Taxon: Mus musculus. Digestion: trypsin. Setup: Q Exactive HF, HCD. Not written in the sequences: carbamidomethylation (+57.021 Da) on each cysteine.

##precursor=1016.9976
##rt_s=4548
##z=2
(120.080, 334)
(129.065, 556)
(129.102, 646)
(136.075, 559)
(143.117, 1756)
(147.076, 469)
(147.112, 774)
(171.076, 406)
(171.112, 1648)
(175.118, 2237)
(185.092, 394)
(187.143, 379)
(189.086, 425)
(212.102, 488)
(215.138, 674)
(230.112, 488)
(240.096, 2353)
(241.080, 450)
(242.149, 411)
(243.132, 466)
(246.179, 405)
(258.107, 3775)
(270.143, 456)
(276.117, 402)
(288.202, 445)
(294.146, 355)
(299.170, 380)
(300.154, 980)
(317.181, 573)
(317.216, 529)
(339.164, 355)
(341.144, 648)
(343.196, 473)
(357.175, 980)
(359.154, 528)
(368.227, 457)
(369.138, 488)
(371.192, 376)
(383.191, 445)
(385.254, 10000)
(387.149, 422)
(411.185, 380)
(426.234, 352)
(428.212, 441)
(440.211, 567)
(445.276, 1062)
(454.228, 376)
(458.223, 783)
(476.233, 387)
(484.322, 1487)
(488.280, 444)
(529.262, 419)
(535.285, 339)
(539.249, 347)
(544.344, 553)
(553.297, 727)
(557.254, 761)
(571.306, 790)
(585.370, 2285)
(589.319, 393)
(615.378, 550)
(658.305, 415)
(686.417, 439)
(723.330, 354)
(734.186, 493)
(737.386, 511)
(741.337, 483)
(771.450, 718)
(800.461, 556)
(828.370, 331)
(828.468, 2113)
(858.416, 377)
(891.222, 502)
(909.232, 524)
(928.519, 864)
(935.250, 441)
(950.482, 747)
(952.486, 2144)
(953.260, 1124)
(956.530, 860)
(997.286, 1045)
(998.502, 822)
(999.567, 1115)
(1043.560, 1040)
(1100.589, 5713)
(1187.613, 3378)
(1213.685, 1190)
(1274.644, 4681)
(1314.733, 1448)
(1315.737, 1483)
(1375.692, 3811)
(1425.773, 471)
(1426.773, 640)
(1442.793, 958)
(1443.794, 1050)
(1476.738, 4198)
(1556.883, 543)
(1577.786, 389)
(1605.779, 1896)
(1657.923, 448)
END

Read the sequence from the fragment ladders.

Precursor m/z 1016.9976, charge 2+, neutral mass 2031.981 Da.

Reading the y ions from the C-terminus, with water plus a proton (19.018) as the start:
y1 175.118: +156.100 = R
y2 288.202: +113.084 = L/I
y3 385.254: +97.052 = P
y4 484.322: +99.068 = V
y5 585.370: +101.048 = T
y6 771.450: +186.080 = W
y7 828.468: +57.018 = G
y8 956.530: +128.062 = Q
y9 1043.560: +87.030 = S
y10 1100.589: +57.029 = G
y11 1187.613: +87.024 = S
y12 1274.644: +87.031 = S
y13 1375.692: +101.048 = T
y14 1476.738: +101.046 = T
y15 1605.779: +129.041 = E
Delta (MH+ - last y): 427.21 = a gap, left open

b ladder from the N-terminus, baseline proton = 1.007:
b2 171.112: +170.105 = tentatively A + V, or G + L/I, order unknown
b3 300.154: +129.042 = E
b4 428.212: +128.058 = Q
b5 557.254: +129.042 = E
b6 658.305: +101.051 = T

Partial sequence: <170.105>EQETTSSGSQGWTVPLR. Any L could be I.

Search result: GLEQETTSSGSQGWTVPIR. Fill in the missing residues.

Gap 170.105 -> GL (170.106)
The peptide's calculated mass is 2031.986 Da.

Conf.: secure
Fragment assignments: 143.117 -> a2, 171.112 -> b2, 175.118 -> y1, 215.138 -> int LE-CO, 230.112 -> int EQ-CO, 240.096 -> int EQ-H2O, 243.132 -> int LE, 258.107 -> int EQ, 288.202 -> y2, 300.154 -> b3, 341.144 -> int QET-H2O, 359.154 -> int QET, 368.227 -> y3-NH3, 369.138 -> int EQE-H2O, 371.192 -> int LEQ, 385.254 -> y3, 387.149 -> int EQE, 411.185 -> b4-NH3, 428.212 -> b4, 484.322 -> y4, 529.262 -> a5, 539.249 -> b5-H2O, 557.254 -> b5, 585.370 -> y5, 658.305 -> b6, 741.337 -> b7-H2O, 771.450 -> y6, 828.370 -> b8-H2O, 828.468 -> y7, 858.416 -> y16-H2O++, 956.530 -> y8, 1043.560 -> y9, 1100.589 -> y10, 1187.613 -> y11, 1274.644 -> y12, 1375.692 -> y13, 1476.738 -> y14, 1605.779 -> y15
Probably mixed in: TSSVTLQTITAQNAAVQAVK (2+), giving 147.112 -> y1, 189.086 -> b2, 246.179 -> y2, 276.117 -> b3, 317.216 -> y3, 445.276 -> y4, 476.233 -> b5, 544.344 -> y5, 589.319 -> b6, 615.378 -> y6, 686.417 -> y7, 800.461 -> y8, 928.519 -> y9, 1213.685 -> y12, 1314.733 -> y13, 1442.793 -> y14